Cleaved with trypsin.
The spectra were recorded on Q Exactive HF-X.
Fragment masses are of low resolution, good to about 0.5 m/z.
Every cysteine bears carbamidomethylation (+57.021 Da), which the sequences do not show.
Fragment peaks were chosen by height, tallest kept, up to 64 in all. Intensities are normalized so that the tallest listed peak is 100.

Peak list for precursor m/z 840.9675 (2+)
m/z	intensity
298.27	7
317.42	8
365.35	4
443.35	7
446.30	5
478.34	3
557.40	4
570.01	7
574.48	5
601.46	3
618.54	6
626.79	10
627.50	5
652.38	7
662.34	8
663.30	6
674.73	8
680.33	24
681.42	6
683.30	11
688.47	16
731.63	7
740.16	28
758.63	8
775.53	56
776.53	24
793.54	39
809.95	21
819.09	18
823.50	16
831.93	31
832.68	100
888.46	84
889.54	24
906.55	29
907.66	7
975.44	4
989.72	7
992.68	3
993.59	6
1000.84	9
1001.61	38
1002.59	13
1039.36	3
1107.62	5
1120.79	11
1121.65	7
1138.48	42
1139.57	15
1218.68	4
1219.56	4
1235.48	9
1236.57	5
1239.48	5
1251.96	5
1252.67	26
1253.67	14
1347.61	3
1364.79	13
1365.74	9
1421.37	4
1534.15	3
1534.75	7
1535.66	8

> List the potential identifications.
* TTLLNHILTNQEGVK, very strong, 99%

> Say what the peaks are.
b3-H2O	298.27
y10++	570.01
y11++	626.79
a6	652.38
b6-H2O	662.34
b6	680.33
b6 isotope	681.42
y12++	683.30
y13++	740.16
y7	775.53
y7 isotope	776.53
b7	793.54
p-H2O++	831.93
y8	888.46
b8	906.55
b8 isotope	907.66
b9-H2O	989.72
y9	1001.61
y9 isotope	1002.59
y10	1138.48
y10 isotope	1139.57
y11	1252.67
y11 isotope	1253.67
y12	1365.74
b14	1534.75
b14 isotope	1535.66

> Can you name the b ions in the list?
b6, b7, b8 and b14.

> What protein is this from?
GTP-binding protein (L3556_10130, A0ABT6F0F9, Candidatus Synechococcus), residues 33 to 47.